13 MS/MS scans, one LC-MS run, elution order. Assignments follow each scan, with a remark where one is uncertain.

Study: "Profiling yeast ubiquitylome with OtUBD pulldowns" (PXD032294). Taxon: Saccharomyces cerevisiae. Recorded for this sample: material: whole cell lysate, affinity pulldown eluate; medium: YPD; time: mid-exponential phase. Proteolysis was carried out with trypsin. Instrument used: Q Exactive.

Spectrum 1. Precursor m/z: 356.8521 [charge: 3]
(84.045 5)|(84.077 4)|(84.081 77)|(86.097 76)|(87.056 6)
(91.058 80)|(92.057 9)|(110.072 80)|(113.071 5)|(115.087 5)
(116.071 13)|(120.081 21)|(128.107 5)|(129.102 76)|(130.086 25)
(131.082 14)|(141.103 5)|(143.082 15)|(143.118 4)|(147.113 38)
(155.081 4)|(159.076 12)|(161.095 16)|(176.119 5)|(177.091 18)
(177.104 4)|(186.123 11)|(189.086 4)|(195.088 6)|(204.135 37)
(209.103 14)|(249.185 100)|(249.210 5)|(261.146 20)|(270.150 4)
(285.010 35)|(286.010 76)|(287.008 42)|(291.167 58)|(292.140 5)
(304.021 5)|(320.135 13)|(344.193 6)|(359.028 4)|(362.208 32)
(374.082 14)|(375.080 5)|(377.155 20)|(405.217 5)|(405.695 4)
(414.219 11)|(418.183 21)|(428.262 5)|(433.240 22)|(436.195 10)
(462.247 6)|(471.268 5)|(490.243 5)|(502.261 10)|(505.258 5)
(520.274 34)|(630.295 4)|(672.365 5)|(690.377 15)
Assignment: none found

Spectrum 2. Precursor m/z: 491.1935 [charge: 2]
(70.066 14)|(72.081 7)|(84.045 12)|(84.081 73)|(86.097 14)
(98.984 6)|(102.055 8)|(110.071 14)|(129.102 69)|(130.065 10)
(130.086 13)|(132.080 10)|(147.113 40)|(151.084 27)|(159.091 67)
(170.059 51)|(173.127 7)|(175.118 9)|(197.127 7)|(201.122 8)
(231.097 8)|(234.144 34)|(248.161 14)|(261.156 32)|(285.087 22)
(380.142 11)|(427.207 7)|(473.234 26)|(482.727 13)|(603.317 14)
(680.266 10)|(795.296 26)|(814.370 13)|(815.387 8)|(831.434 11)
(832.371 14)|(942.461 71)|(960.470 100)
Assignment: WDDSDESK (probable)
Calculated monoisotopic mass: 980.3723 Da; Backbone bonds with an ion: 4 of 7
Peak identities:
- 147.11: y1+
- 234.14: y2+
- 680.27: y6+
- 795.30: y7+
- 129.10: y1-H2O+
- 130.09: y1-NH3+
- 231.10: y4-NH3++
- 84.05: immonium E-H2O
- 84.08: immonium K-NH3
- 102.06: immonium E
- 159.09: immonium W

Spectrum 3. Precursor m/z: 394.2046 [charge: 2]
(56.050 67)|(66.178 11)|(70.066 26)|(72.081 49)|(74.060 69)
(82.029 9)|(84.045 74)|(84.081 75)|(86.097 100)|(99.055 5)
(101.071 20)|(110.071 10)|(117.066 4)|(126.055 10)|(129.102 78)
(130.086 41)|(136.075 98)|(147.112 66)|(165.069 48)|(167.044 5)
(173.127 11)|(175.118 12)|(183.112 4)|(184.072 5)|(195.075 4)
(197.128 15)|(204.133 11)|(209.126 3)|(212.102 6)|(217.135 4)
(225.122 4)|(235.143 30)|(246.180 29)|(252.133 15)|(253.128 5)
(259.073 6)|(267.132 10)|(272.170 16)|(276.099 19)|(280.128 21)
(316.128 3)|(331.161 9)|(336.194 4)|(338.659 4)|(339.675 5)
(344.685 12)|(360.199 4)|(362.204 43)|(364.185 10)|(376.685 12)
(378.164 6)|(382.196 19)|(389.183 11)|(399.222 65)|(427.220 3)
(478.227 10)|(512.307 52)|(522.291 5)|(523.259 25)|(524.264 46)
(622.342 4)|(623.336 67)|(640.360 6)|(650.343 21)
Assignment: unassigned

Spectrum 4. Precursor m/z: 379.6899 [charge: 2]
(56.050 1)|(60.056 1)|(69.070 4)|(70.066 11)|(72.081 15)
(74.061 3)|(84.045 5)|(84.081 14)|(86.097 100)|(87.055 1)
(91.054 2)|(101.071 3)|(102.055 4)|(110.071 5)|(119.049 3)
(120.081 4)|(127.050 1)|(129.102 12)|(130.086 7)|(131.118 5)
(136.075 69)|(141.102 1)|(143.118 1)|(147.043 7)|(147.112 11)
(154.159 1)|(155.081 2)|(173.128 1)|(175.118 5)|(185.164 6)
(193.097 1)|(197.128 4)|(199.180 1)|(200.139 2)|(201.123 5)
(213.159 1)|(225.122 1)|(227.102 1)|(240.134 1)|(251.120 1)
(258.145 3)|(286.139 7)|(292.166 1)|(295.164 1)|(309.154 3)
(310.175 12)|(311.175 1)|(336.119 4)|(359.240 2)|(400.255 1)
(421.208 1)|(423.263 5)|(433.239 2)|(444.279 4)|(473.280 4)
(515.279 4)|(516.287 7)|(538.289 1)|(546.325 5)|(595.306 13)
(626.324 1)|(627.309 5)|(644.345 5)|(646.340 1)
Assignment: no confident match

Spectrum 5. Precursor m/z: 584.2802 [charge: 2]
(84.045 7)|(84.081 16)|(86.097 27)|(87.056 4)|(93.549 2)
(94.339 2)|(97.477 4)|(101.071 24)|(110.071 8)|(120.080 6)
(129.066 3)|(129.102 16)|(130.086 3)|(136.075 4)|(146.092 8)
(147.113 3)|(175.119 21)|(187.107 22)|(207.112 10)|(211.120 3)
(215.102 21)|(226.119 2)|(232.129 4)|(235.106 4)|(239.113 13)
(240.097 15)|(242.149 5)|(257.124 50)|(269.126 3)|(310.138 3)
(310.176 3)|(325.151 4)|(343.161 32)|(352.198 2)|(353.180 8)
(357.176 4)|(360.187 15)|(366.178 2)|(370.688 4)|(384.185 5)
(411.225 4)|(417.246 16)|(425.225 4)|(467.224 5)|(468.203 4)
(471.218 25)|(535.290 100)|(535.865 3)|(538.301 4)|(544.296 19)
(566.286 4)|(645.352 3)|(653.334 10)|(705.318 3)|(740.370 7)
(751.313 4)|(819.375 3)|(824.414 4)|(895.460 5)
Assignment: none found

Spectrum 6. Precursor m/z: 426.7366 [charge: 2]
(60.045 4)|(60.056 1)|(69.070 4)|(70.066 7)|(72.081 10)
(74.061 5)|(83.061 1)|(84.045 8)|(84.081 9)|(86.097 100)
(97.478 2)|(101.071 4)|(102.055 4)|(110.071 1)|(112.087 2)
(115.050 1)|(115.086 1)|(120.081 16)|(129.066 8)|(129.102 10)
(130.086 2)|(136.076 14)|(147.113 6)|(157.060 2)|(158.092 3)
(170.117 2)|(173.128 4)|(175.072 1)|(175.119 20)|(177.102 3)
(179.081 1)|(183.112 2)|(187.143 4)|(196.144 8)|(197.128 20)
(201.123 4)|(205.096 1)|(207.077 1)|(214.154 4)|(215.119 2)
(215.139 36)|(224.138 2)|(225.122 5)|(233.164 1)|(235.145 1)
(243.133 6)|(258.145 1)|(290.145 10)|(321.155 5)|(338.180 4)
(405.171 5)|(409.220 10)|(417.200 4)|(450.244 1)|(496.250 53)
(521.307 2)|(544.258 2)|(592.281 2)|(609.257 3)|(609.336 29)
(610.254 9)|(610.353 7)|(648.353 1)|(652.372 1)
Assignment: none found

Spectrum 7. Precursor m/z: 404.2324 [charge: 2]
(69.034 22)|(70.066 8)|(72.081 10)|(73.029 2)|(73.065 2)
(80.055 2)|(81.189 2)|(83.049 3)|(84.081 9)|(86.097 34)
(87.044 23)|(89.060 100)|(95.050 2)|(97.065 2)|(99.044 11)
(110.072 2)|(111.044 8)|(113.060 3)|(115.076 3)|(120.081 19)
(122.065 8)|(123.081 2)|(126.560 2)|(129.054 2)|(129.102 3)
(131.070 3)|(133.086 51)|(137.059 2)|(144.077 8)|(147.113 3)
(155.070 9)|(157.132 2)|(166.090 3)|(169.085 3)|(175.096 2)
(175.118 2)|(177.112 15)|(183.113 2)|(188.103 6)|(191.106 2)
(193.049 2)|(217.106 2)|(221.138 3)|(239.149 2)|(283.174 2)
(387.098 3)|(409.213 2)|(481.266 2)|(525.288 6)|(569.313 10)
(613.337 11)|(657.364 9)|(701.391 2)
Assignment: none found

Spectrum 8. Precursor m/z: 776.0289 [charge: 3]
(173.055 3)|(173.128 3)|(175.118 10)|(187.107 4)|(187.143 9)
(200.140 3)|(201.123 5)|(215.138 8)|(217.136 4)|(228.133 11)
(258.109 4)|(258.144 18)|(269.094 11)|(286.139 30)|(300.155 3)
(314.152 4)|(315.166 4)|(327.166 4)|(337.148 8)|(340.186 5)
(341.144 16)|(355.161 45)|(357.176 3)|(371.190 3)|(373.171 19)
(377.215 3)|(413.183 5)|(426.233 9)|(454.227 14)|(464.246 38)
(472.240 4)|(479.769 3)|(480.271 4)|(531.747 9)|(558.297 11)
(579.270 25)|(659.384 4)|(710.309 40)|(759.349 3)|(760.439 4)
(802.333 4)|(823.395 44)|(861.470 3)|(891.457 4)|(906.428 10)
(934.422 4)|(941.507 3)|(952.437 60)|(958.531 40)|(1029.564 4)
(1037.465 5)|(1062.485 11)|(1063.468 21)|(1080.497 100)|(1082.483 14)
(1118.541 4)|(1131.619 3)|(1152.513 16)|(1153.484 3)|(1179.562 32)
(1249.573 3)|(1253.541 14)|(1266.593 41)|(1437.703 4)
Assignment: no confident match

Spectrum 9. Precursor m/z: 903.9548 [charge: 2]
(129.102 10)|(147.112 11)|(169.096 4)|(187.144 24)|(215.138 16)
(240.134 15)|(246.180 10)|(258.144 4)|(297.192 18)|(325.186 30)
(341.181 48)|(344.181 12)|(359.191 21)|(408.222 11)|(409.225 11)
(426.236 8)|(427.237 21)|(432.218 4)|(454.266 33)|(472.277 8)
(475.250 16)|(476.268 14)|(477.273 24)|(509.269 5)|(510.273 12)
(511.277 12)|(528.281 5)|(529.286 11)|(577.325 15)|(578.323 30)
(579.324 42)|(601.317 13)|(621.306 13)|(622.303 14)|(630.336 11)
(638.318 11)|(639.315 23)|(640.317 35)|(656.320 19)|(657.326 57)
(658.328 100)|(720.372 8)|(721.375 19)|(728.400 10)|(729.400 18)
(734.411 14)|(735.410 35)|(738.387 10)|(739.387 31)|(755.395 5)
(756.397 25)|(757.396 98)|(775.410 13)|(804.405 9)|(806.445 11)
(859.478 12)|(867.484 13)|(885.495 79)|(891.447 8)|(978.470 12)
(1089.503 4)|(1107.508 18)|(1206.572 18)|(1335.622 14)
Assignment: no peptide assigned

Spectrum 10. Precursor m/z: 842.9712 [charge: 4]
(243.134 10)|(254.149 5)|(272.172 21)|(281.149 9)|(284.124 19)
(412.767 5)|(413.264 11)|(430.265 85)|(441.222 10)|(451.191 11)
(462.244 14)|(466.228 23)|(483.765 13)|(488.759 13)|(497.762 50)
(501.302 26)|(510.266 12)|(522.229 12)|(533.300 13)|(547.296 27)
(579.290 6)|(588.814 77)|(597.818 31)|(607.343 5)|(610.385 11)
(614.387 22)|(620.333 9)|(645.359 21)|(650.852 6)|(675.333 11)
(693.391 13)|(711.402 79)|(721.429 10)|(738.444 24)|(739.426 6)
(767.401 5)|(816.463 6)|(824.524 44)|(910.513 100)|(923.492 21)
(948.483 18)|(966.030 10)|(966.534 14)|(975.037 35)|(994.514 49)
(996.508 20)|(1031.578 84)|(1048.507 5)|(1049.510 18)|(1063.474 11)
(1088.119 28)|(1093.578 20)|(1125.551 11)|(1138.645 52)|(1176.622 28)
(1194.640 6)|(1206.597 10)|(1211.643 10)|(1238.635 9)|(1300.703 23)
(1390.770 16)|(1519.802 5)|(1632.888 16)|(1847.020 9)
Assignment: not identified

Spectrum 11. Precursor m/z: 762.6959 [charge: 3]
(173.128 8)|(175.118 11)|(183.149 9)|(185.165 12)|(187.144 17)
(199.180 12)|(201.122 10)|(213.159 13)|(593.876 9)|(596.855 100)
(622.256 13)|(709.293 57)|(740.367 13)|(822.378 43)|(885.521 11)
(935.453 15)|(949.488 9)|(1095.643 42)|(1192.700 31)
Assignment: unassigned

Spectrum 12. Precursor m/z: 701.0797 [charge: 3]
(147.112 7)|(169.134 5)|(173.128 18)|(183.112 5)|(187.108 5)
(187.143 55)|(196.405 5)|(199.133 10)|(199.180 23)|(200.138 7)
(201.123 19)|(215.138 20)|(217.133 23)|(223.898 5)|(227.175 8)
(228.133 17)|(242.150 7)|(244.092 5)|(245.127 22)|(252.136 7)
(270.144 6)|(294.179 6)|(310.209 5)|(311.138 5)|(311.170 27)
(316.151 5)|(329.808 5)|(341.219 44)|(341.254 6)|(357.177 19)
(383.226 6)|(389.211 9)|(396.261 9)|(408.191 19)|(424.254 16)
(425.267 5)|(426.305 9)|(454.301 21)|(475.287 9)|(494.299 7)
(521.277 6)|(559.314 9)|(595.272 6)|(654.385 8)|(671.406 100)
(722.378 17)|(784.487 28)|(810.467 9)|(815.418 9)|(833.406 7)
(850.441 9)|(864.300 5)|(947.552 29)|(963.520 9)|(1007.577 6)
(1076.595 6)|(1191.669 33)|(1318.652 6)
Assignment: VTSILPLTLSLLQYGLNQK (probable)
Calculated monoisotopic mass: 2100.2194 Da; Backbone bonds with an ion: 8 of 18
Peak identities:
- 147.11: y1+
- 389.21: y3+
- 559.31: y5+
- 722.38: y6+
- 850.44: y7+
- 963.52: y8+
- 1076.60: y9+
- 201.12: b2+
- 833.41: y7-NH3+
- 183.11: b2-H2O+
- 270.14: b3-H2O+
- 383.23: b4-H2O+
- 173.13: a2+

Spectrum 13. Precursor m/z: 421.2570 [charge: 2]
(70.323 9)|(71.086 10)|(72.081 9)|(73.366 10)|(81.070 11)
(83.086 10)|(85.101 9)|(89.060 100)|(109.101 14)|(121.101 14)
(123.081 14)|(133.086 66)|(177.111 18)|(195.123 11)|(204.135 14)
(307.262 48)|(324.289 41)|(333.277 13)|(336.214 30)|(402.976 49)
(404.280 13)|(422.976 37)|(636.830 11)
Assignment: unknown